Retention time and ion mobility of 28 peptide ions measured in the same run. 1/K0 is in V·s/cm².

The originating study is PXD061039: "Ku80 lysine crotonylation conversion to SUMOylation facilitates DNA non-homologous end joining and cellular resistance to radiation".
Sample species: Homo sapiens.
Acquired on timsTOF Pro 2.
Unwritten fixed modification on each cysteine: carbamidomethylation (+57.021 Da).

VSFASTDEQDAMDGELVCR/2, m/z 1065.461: 44.6 min, 1/K0 1.191
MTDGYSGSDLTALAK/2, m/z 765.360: 35.5 min, 1/K0 1.042
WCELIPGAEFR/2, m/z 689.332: 54.9 min, 1/K0 0.977
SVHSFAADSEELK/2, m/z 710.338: 13.6 min, 1/K0 0.997
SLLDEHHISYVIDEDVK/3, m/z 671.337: 45.8 min, 1/K0 0.902
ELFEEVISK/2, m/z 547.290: 41.2 min, 1/K0 0.876
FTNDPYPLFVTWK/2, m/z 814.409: 69.6 min, 1/K0 1.062
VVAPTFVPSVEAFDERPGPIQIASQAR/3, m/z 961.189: 68.6 min, 1/K0 1.038
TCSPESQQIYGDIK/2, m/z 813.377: 22.7 min, 1/K0 1.065
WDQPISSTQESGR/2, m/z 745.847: 15.6 min, 1/K0 1.021
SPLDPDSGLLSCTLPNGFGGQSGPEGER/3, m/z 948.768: 66.8 min, 1/K0 0.977
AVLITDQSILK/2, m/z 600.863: 43.0 min, 1/K0 0.934
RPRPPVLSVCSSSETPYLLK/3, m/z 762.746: 37.4 min, 1/K0 0.953
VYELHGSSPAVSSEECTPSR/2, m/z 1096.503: 16.5 min, 1/K0 1.203
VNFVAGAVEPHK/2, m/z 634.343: 18.5 min, 1/K0 0.990
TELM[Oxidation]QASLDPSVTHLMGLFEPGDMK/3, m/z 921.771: 78.6 min, 1/K0 1.016
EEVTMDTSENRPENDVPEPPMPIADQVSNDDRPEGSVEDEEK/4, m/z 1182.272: 46.4 min, 1/K0 0.994
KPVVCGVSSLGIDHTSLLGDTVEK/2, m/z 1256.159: 45.9 min, 1/K0 1.331
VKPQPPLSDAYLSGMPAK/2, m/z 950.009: 36.8 min, 1/K0 1.175
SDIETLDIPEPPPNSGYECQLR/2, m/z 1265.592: 55.9 min, 1/K0 1.296
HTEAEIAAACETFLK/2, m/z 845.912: 36.1 min, 1/K0 1.099
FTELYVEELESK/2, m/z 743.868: 48.8 min, 1/K0 1.034
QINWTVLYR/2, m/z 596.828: 49.9 min, 1/K0 0.931
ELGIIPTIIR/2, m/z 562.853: 62.9 min, 1/K0 0.887
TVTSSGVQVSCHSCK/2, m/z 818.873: 5.9 min, 1/K0 1.143
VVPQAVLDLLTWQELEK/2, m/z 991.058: 83.8 min, 1/K0 1.181
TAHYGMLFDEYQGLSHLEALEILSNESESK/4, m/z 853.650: 78.2 min, 1/K0 0.920
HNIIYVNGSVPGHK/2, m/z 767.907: 12.6 min, 1/K0 1.077